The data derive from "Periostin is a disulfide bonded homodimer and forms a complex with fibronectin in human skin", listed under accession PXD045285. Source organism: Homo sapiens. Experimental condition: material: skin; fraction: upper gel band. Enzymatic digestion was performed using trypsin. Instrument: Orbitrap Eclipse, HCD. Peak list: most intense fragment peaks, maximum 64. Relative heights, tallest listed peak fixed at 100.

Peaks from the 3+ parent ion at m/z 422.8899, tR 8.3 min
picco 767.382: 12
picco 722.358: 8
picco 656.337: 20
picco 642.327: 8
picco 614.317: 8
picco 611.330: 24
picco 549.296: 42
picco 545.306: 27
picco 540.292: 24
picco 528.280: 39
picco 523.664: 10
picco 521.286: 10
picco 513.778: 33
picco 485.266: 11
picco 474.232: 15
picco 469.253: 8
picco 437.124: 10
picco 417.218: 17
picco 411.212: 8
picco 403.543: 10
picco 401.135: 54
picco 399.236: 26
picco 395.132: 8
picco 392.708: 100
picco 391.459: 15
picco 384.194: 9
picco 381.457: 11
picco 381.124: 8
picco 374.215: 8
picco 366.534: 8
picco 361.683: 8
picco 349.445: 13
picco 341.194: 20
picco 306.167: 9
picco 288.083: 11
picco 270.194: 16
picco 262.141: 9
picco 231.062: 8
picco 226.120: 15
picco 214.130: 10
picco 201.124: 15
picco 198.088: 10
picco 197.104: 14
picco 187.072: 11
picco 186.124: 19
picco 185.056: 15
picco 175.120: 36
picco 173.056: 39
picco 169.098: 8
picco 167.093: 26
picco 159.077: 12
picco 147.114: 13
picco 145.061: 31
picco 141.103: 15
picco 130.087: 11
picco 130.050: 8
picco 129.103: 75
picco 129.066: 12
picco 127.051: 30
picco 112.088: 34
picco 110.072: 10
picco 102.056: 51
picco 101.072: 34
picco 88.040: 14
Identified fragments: {"147.114": "y1 +K", "341.194": "y2 +H(cam)", "469.253": "y3 +Q", "540.292": "y4 +A", "611.330": "y5 +A", "306.167": "y5²⁺", "270.194": "b2 +RL", "399.236": "b3 +E", "528.280": "b4 +E", "656.337": "b5 +Q", "129.103": "y1-H2O", "130.087": "y1-NH3", "722.358": "y6-NH3", "361.683": "y6-NH3²⁺", "417.218": "precursor-NH3³⁺", "101.072": "immonium Q", "102.056": "immonium E", "110.072": "immonium H", "112.088": "immonium R-NH3"}
Putative IDs:
1. RLEEQAAQH(cam)K, 90%
Formula: C52H87N19O18
Error: +0.2 ppm
Bonds covered: 8 of 9
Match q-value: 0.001
Source protein: Plectin (PLEC, Q15149)
Position in protein: 2016-2025